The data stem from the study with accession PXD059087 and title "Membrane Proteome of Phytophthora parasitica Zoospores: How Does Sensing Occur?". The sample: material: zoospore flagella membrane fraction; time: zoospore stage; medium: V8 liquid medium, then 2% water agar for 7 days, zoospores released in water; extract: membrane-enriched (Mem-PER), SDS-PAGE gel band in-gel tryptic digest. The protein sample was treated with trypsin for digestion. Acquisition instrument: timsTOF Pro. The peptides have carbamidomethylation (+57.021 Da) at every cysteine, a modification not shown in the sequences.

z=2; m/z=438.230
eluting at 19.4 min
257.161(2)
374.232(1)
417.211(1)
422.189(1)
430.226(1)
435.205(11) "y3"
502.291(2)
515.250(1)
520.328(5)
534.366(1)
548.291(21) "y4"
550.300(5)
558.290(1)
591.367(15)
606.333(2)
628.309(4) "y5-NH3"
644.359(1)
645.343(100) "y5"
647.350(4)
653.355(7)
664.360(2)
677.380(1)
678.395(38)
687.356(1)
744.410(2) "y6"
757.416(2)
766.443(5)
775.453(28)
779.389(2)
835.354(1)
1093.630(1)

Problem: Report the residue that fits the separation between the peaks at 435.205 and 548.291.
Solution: The difference is 113.086, which corresponds to leucine or isoleucine (L/I), residue mass 113.084.

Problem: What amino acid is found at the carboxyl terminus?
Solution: R (arginine).

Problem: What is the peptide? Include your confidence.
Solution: MVPLMER
Assignment confidence: almost certain, 98%

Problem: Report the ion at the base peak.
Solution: What appears at m/z 645.343 is y5, namely the last 5 residues (PLMER), charge 1+.